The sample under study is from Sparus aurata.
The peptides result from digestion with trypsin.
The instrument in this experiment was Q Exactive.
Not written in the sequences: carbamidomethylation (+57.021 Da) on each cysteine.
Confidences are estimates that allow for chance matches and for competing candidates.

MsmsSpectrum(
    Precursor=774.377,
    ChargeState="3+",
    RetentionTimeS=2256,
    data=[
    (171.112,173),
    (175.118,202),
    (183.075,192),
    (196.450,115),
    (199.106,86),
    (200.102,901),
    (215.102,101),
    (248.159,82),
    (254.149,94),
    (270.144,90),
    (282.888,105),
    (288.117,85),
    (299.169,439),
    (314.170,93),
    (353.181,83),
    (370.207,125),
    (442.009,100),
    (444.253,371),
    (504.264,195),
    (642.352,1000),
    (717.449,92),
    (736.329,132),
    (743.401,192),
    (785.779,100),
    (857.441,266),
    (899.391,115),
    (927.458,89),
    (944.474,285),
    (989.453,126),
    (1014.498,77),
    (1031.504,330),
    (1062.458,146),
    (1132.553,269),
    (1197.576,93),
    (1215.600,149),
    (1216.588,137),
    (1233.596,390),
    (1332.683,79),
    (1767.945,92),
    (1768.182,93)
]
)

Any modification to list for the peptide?
Nope.

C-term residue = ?
The residue is arginine (R).

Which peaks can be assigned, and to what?
171.112 VA internal, 175.118 y1+, 183.075 b2-NH3+, 199.106 TP internal, 200.102 b2+, 270.144 TPA internal, 288.117 SEA internal, 299.169 b3+, 353.181 b4-NH3+, 370.207 b4+, 444.253 y4+, 642.352 y6+, 743.401 y7+, 857.441 y8+, 944.474 y9+, 989.453 b11+, 1031.504 y10+, 1132.553 y11+, 1233.596 y12+

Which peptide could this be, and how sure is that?
AQVASASSSEAVTTSSNTPTPATR
Assignment confidence: confident
Alternatives: none

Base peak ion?
The m/z 642.352 peak is y6+, meaning the last 6 residues (PTPATR), charge 1+.

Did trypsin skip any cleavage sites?
The peptide contains none.

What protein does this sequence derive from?
Nucleoprotein TPR (TPR, A0A671VI27), residues 853 to 876.

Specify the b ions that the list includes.
b2, b3, b4 and b11.